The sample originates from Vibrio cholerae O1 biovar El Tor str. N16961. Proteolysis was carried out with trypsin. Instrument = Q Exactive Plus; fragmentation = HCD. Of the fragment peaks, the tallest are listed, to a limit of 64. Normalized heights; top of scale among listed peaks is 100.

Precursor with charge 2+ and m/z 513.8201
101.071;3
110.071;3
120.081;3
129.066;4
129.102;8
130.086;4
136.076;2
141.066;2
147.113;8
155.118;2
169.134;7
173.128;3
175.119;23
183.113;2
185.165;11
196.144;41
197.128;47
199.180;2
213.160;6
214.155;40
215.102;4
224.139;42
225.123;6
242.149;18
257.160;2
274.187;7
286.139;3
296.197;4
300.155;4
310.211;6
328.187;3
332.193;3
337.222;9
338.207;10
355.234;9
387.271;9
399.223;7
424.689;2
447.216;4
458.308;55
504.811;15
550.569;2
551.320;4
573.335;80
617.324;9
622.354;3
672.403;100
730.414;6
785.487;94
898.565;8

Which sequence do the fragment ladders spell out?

The neutral mass calculated from the precursor m/z 513.8201 and charge 2+ is 1025.626 Da.

y ladder from the C-terminus, baseline water + proton = 19.018:
y1 175.119: +156.101 = R
y2 274.187: +99.068 = V
y3 387.271: +113.084 = L/I
y4 458.308: +71.037 = A
y5 573.335: +115.027 = D
y6 672.403: +99.068 = V
y7 785.487: +113.084 = L/I
y8 898.565: +113.078 = L/I
From the final y ion to the full peptide (MH+): 128.07 = Q

Starting from a proton (1.007), the b series reads from the N-terminus:
b2 242.149: +241.142 = a mass that would fit L/I + Q
b3 355.234: +113.085 = L/I

The peptide matched here is QLIVDAIVR; its mass is calculated as 1025.623 Da. Note that the steps do not separate L from I.

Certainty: 99%
What each peak is: 175.119 is y1 | 274.187 is y2 | 387.271 is y3 | 458.308 is y4 | 573.335 is y5 | 672.403 is y6 | 785.487 is y7 | 898.565 is y8 | 242.149 is b2 | 355.234 is b3 | 257.160 is y2-NH3 | 224.139 is b2-H2O | 225.123 is b2-NH3 | 337.222 is b3-H2O | 338.207 is b3-NH3 | 551.320 is b5-H2O | 622.354 is b6-H2O | 101.071 is a1 | 214.155 is a2 | 504.811 is parent-H2O++ | 185.165 is int(IV-CO) | 213.160 is int(IV) | 215.102 is int(VD) | 286.139 is int(VDA) | 300.155 is int(DAI) | 328.187 is int(IVD) | 399.223 is int(IVDA)